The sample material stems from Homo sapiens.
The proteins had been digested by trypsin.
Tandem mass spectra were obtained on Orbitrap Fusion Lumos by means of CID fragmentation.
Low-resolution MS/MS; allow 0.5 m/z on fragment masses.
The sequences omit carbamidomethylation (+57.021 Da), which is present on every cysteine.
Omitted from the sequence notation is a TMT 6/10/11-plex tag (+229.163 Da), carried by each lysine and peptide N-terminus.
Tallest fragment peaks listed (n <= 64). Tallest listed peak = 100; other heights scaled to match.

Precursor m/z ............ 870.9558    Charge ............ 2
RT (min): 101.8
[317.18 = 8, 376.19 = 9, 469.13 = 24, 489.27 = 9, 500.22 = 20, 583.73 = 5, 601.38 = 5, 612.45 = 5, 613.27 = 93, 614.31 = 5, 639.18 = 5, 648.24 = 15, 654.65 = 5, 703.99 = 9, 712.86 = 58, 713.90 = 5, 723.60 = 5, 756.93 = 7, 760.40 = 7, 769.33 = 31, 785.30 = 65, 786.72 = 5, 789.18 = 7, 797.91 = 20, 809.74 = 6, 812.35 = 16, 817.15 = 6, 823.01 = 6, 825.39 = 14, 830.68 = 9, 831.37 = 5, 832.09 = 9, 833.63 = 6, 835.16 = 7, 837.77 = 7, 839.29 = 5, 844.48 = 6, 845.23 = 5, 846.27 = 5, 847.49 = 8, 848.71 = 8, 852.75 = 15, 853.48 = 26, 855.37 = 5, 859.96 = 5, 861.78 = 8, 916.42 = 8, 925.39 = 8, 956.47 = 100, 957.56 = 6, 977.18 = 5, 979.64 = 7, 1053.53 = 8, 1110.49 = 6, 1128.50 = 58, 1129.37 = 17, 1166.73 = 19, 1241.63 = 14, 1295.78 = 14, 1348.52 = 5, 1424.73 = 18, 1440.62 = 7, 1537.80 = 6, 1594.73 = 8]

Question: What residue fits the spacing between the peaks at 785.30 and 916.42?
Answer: The gap comes to 131.12. The residue that fits is methionine (M), residue mass 131.04.

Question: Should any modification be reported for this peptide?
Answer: No, none.

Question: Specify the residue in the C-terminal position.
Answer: Glutamine, i.e. Q.

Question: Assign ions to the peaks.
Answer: 317.18 y3+, 785.30 y7+, 916.42 y8+, 1128.50 y10+, 1241.63 y11+, 1440.62 y13+, 500.22 b3+, 613.27 b4+, 825.39 b6+, 956.47 b7+, 1053.53 b8+, 1166.73 b9+, 1295.78 b10+, 1424.73 b11+, 1537.80 b12+, 1594.73 b13+, 1110.49 y10-H2O+, 861.78 precursor-H2O++, 614.31 b4+ iso1, 957.56 b7+ iso1, 1129.37 y10+ iso1

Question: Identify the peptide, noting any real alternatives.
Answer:
  AAQLPDMPLEELGQ 99%

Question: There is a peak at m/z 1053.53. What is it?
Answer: mz=1053.53; ion=b8+; description=the first 8 residues (AAQLPDMP), charge 1+

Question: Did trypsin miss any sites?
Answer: Missed cleavages: none.